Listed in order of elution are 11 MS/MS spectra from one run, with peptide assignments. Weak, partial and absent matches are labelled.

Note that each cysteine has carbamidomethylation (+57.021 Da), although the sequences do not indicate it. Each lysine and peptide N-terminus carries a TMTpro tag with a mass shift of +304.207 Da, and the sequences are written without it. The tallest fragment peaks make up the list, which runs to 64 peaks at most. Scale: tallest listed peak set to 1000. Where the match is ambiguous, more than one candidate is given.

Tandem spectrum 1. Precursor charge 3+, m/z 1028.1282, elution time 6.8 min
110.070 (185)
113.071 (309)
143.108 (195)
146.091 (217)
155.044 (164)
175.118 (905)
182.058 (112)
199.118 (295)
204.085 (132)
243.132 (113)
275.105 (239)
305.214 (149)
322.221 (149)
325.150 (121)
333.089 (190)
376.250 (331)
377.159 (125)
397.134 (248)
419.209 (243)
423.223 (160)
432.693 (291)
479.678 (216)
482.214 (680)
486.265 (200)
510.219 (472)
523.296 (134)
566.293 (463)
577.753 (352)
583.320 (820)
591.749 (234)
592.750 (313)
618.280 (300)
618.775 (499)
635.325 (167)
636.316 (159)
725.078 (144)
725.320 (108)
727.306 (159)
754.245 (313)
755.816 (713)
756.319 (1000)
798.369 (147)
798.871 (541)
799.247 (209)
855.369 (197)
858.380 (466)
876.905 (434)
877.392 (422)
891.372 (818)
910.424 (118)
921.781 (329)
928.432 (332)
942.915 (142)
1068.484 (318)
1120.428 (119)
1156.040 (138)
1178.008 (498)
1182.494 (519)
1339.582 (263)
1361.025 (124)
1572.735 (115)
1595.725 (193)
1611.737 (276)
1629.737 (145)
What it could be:
1. CECHAGYVGDGLQCLEESEPPVDR selected as M+1, probability 90%
Protein: Stabilin-1 (STAB1, Q9NY15); Position in protein: 2160-2183; Protein's organism: Homo sapiens; Observed mass: 3081.363 Da (M+1 peak)
Peak labels: b11^2+ isotope 756.319 | y1 175.118 | y5 583.320 | b4 891.372 | b11^2+ 755.816 | b7 1182.494 | b6^2+ 510.219 | a2 566.293 | y8 928.432 | y14-NH3 1611.737 | b7^2+ 591.749 | y4 486.265 | imm. H 110.070 | int. EPPV 423.223 | b10^2+ 727.306 | intact tag 305.214 | y8-H2O 910.424

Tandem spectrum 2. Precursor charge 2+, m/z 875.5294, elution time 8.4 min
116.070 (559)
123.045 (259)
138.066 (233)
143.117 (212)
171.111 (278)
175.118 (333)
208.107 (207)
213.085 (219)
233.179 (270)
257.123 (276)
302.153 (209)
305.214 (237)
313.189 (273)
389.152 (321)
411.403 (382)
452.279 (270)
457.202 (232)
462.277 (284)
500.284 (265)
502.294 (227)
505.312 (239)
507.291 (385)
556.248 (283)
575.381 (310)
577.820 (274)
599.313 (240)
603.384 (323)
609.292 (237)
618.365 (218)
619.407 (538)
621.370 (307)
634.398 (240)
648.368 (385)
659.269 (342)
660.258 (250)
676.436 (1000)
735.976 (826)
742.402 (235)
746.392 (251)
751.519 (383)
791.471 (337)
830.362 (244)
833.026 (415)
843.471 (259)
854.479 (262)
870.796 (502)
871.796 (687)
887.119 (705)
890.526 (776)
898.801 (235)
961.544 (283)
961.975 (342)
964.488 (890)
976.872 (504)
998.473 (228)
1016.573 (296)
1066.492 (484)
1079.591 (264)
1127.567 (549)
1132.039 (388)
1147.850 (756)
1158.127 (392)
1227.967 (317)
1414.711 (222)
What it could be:
1. MAAAGIAAIGPAK, probability 55%
2. something else, probability 45%
Observed mass: 1749.044 Da
Peak labels: y4 676.436 | y3 619.407 | b2 507.291 | b8 961.544 | intact tag 305.214

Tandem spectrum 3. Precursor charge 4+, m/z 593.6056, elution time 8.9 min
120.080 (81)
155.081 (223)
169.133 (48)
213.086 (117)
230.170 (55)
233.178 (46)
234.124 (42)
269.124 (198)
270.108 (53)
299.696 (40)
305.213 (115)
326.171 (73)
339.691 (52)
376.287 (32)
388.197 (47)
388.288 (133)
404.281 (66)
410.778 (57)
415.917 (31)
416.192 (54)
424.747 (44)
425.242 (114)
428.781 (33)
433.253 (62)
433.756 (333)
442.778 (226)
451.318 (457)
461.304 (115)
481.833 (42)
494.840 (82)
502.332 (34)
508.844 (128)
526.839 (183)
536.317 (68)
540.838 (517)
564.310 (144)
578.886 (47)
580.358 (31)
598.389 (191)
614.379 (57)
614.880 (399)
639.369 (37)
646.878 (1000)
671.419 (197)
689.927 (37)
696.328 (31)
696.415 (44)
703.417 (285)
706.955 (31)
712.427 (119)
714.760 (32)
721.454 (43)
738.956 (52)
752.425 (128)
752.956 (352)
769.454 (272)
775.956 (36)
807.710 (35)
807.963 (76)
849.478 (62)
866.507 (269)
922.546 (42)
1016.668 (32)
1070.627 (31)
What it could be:
1. M[Oxidation]KPVPDLVPGNFK selected as M+1, probability 99%
Protein: Fibrinogen alpha chain (FGA, P02671); Position in protein: 226-238; Protein's organism: Homo sapiens; Observed mass: 2370.393 Da (M+1 peak)
Peak labels: b6^2+ 646.878 | b4^2+ 540.838 | y1 451.318 | b8^2+ 752.956 | y5^2+ 433.756 | b7^2+ 703.417 | y4 769.454 | y5 866.507 | b2^2+ 442.778 | int. PG 155.081 | int. PGN 269.124 | y2 598.389 | y4-NH3 752.425 | y3 712.427 | int. PD 213.086 | intact tag 305.213 | y5-NH3^2+ 425.242 | imm. F 120.080 | int. PDL 326.171 | y5-NH3 849.478 | int. PGNF 416.192 | y2^2+ 299.696 | b4-CH4SO 1016.668 | b5-H2O^2+ 580.358

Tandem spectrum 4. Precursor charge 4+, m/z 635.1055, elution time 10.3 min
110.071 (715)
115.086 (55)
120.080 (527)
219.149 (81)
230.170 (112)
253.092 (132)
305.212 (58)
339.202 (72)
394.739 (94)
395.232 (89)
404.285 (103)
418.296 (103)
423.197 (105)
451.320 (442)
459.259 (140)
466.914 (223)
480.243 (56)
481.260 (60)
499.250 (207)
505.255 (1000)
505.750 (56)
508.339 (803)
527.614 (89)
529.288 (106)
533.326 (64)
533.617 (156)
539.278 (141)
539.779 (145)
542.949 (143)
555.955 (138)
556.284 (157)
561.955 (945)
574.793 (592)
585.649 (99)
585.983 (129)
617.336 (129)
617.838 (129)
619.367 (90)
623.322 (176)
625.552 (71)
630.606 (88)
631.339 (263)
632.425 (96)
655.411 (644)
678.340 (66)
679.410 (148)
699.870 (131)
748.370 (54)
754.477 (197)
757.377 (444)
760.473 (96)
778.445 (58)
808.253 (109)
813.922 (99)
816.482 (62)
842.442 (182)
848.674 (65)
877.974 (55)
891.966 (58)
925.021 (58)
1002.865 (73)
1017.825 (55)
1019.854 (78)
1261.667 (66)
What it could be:
1. VQFHTCAIHDLGVVFGK selected as M+1, probability 99%
Protein: Tensin-1 (TNS1, Q9HBL0); Position in protein: 391-407; Protein's organism: Homo sapiens; Observed mass: 2536.393 Da (M+1 peak)
Peak labels: b10^3+ 505.255 | b12^3+ 561.955 | y2 508.339 | imm. H 110.071 | y3 655.411 | b7^2+ 574.793 | imm. F 120.080 | b10^2+ 757.377 | y1 451.320 | b8^2+ 631.339 | b9^3+ 466.914 | y4 754.477 | b12^2+ 842.442 | b3 679.410 | b6^2+ isotope 539.779 | b11^3+ 542.949 | b6^2+ 539.278 | b5^2+ 459.259 | int. HD 253.092 | b9^2+ 699.870 | int. HDLG 423.197 | b1 404.285 | b11^2+ 813.922 | parent-NH3^4+ 630.606 | b8 1261.667 | b4 816.482 | intact tag 305.212 | b13^2+ 891.966 | b10-H2O^2+ 748.370

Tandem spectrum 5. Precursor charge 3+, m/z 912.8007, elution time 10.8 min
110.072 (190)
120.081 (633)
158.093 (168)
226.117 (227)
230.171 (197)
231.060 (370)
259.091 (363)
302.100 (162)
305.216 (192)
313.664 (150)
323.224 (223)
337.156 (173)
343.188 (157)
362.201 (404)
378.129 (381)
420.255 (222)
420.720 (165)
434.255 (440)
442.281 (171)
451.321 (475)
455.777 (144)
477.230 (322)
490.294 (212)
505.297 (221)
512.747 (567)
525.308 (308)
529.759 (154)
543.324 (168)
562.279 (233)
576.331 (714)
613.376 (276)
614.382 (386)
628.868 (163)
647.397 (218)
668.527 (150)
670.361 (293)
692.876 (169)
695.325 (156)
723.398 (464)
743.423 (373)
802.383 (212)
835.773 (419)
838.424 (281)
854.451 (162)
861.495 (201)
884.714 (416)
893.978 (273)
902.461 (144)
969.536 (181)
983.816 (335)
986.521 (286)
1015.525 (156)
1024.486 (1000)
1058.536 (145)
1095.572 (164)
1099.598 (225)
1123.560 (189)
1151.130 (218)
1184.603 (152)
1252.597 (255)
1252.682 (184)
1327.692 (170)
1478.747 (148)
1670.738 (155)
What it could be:
1. EAAFDDAVEERVINEEYK selected as M+1, probability 70%
2. EAAFDDAVEERVIN[Deamidated]EEYK, probability 20%
Protein: Histone-binding protein RBBP4 (RBBP4, Q09028); Position in protein: 5-22; Protein's organism: Homo sapiens; Observed mass: 2735.380 Da (M+1 peak)
Peak labels for the first candidate: b7 1024.486 | b3 576.331 | imm. F 120.081 | y1 451.321 | b4 723.398 | b1 434.255 | y2 614.382 | int. FDD 378.129 | y3 743.423 | y5 986.521 | b5 838.424 | b9 1252.597 | y6 1099.598 | b2 505.297 | intact tag 305.216 | b8 1123.560 | y4-H2O 854.451 | int. DDA 302.100

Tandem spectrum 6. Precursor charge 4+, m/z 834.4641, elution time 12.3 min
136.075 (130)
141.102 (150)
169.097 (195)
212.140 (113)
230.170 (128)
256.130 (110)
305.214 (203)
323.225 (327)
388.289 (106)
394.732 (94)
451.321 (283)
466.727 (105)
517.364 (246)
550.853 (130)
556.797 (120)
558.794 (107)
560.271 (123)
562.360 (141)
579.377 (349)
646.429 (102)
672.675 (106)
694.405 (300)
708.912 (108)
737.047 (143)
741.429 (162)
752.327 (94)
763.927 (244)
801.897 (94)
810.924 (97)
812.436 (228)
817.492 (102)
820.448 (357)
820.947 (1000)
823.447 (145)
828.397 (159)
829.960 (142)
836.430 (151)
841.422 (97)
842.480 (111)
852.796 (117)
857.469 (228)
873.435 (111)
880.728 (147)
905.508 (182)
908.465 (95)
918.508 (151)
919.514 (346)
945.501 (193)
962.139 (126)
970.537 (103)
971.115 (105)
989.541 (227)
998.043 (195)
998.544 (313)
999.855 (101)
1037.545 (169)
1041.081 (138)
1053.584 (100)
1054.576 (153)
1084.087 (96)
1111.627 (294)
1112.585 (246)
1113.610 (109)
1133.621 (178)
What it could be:
1. LVQQTILCHQNPVTGLLPASYDQK selected as M+3, probability 85%
2. something else, probability 15%
Protein: Phosphorylase b kinase regulatory subunit alpha, skeletal muscle isoform (PHKA1, P46020); Position in protein: 17-40; Protein's organism: Homo sapiens; Observed mass: 3333.827 Da (M+3 peak)
Peak labels: b11^2+ isotope 820.947 | b11^2+ 820.448 | y2 579.377 | y3 694.405 | y1 451.321 | y7 1112.585 | b2 517.364 | y4 857.469 | intact tag 305.214 | b13^2+ 918.508 | imm. Y 136.075 | y7^2+ 556.797 | int. PAS 256.130

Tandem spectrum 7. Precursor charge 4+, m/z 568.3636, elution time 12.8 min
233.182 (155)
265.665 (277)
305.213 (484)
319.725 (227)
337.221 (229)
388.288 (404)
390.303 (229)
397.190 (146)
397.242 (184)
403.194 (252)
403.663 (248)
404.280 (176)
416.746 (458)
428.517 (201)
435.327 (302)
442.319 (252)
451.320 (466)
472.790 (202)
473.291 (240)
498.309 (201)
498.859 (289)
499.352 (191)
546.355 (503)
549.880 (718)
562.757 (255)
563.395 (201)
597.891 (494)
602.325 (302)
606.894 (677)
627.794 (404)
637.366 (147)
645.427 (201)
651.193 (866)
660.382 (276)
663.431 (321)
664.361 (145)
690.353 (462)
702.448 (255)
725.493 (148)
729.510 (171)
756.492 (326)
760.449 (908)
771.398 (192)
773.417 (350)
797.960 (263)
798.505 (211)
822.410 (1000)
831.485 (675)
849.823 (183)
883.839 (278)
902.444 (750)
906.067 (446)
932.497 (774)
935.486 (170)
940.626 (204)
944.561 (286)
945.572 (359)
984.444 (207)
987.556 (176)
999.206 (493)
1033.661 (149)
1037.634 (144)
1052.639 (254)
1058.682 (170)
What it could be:
1. LQVDALIDTIKK selected as M+1, probability 99%
Protein: Unconventional myosin-XVIIIa (MYO18A, Q92614); Position in protein: 1027-1038; Protein's organism: Homo sapiens; Observed mass: 2269.425 Da (M+1 peak)
Peak labels: b4 760.449 | y5^2+ 606.894 | b5 831.485 | b2 546.355 | y5-H2O^2+ 597.891 | intact tag 305.213 | y1 451.320 | b6 isotope 945.572 | y6^2+ 663.431 | y3^2+ 498.859 | b6 944.561 | y2^2+ 442.319 | a1 390.303 | b3 645.427

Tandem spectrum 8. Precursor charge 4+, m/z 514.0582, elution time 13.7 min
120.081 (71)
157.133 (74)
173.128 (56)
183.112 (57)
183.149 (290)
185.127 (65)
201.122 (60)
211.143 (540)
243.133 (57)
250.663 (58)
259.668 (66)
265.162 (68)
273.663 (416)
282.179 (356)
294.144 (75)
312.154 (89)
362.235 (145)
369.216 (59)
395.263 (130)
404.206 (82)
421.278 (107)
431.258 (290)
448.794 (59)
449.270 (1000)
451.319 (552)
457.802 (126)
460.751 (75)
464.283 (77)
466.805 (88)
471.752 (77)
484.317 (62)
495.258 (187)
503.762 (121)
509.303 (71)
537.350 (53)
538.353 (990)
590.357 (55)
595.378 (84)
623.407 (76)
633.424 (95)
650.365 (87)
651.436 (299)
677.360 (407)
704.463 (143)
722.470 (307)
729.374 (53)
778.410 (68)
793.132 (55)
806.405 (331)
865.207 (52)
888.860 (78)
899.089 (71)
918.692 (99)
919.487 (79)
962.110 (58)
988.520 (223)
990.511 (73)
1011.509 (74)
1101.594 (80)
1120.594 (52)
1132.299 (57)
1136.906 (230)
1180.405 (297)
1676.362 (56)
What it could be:
1. GSPMEISLPIALSK selected as M+2, probability 99%
Protein: Leukotriene A-4 hydrolase (LTA4H, P09960); Position in protein: 84-97; Protein's organism: Homo sapiens; Observed mass: 2052.204 Da (M+2 peak)
Peak labels: b2 449.270 | y2 538.353 | y1 451.319 | int. LP 211.143 | b4 677.360 | int. PIA 282.179 | b5 806.405 | y4 722.470 | y3 651.436 | int. LP-CO 183.149 | b2-H2O 431.258 | b1 362.235 | y4-H2O 704.463 | int. LPIA 395.263 | y6-H2O^2+ 457.802 | a2 421.278 | y3-H2O 633.424 | y6^2+ 466.805 | b8-H2O 1101.594 | b6 919.487 | y9^2+ 623.407 | int. IA-CO 157.133 | parent-NH3^4+ 509.303 | a5 778.410 | int. IA 185.127 | int. IS 201.122 | int. EI 243.133 | int. IS-H2O 183.112 | int. IS-CO 173.128

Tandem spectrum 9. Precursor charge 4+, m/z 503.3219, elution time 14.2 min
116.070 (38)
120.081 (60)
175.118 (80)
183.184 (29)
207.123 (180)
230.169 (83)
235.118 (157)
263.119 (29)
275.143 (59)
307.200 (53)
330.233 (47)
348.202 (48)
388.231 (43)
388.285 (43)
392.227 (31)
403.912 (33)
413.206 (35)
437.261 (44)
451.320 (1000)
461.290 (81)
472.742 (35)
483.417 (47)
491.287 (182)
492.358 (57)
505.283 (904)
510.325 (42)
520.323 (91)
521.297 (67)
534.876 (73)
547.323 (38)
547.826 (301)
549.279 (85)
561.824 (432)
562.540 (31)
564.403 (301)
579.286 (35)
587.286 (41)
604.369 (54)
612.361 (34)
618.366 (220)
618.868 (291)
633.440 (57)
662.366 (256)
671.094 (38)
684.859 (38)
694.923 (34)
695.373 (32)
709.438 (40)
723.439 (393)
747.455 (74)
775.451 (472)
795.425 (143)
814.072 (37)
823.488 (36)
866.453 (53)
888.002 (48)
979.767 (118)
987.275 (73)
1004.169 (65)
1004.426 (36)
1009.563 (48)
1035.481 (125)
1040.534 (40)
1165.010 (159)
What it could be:
1. DELLPHILPLLK selected as M+1, probability 99%
Protein: Transportin-1 (TNPO1, Q92973); Position in protein: 400-411; Protein's organism: Homo sapiens; Observed mass: 2009.258 Da (M+1 peak)
Peak labels: y1 451.320 | b6^2+ 505.283 | b4 775.451 | b7^2+ 561.824 | b10^2+ 723.439 | y2 564.403 | b8^2+ isotope 618.868 | b3 662.366 | b8^2+ 618.366 | int. PH-CO 207.123 | int. PH 235.118 | b2 549.279 | a4 747.455 | a2 521.297 | b6 1009.563 | int. LPH 348.202

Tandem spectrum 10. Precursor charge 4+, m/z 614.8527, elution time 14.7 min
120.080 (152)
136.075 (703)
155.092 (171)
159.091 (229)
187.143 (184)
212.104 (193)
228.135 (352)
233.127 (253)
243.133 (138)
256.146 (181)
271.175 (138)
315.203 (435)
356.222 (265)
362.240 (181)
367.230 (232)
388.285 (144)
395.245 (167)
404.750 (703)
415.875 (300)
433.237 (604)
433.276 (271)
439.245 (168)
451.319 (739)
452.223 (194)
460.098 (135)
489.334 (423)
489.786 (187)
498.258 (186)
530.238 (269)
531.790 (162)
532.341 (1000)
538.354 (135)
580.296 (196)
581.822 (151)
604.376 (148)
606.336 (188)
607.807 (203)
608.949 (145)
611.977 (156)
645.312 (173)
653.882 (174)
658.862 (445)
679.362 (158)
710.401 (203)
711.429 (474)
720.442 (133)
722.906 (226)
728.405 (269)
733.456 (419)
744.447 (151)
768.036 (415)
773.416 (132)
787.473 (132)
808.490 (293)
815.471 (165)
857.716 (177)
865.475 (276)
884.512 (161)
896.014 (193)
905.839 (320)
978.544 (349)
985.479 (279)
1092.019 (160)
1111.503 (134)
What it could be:
1. GAVPWYTINLDLPPYK selected as M+1, probability 99%
Protein: Acid ceramidase (ASAH1, Q13510); Position in protein: 45-60; Protein's organism: Homo sapiens; Observed mass: 2455.382 Da (M+1 peak)
Peak labels: b3 532.341 | y1 451.319 | imm. Y 136.075 | y4^2+ 404.750 | y3 711.429 | b6 978.544 | y4 808.490 | b2 433.276 | y3^2+ 356.222 | imm. W 159.091 | b1 362.240 | b5 815.471

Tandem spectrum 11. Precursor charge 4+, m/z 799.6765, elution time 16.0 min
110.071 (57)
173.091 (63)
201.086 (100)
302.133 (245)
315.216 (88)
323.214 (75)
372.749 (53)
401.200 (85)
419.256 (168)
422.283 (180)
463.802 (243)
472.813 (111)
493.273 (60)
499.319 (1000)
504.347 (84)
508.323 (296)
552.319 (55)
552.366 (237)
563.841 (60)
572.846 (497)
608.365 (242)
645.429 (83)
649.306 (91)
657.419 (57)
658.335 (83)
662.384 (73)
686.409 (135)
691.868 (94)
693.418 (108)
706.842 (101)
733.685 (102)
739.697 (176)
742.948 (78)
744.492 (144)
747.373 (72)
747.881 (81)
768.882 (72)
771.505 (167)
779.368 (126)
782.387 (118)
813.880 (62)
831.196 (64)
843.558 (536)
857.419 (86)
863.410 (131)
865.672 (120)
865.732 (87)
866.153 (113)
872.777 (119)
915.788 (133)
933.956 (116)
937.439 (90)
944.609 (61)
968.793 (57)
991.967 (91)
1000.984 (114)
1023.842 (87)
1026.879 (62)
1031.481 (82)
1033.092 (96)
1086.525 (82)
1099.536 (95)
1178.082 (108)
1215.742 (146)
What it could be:
1. VM[Oxidation]YMGEEHLFSVEQITAMLLTK selected as M+1, probability 20%
2. VMYM[Oxidation]GEEHLFSVEQITAMLLTK selected as M+1, probability 15%
3. something else, probability 65%
Observed mass: 3194.677 Da (M+1 peak)
Peak labels for the first candidate: y2 552.366 | b12-H2O^2+ 863.410 | b10^2+ 779.368 | b14^2+ 1000.984 | b16-NH3^2+ 1099.536 | b14-H2O^2+ 991.967 | b8^2+ 649.306 | b6 1031.481 | b11-H2O^2+ 813.880 | imm. H 110.071

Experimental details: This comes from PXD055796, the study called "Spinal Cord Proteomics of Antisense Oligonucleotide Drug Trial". Origin (species): Homo sapiens. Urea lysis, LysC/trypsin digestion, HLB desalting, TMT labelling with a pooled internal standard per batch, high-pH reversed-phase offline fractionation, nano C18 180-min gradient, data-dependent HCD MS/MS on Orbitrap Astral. Recorded for this sample: run type: fraction series; material: spinal cord tissue; extract: high-pH reversed-phase peptide fraction; fraction: 28. The digestion used trypsin. MS2 spectra: HCD, acquired on Orbitrap Astral.